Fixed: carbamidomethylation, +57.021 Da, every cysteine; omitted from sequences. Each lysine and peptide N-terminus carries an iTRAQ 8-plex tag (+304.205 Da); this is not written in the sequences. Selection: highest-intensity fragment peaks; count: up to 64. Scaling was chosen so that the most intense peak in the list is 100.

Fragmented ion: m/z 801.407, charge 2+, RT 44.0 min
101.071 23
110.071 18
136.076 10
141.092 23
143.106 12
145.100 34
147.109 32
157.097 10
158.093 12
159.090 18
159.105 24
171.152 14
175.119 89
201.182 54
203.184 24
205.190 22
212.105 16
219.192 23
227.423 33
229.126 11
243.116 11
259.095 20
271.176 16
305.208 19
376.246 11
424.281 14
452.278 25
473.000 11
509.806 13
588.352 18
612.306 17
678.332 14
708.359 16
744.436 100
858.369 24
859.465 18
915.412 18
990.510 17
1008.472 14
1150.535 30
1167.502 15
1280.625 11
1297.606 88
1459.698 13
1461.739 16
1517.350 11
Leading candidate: FCMDGVQTALR
Probability: 99%
Also possible: nothing close
Elemental formula: C61[13C]7H112N19[15N]O20S2
Calculated mass: 1600.8008 Da
Explained intensity: 48%
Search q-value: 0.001
Observed mass: 1600.799 Da
Order not fixed by the main ion series: Q7-L10
Matched peaks:
y1 175.119
y5 588.352
y7 744.436
y8 859.465
y9 990.510
y10 1150.535
b1 452.278
b2 612.306
b4 858.369
b5 915.412
y1-NH3 158.093
y2-NH3 271.176
b9-NH3 1297.606
a1 424.281
internal GV 157.097
immonium Q 101.071

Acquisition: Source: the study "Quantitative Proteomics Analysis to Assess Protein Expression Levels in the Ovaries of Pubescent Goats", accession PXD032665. In terms of species, the sample is from Capra hircus. Sample details: strain: Anhui white goat; material: ovary; itraq mix: prepubertal and pubertal ovaries. enzyme=trypsin. Instrument | Q Exactive HF.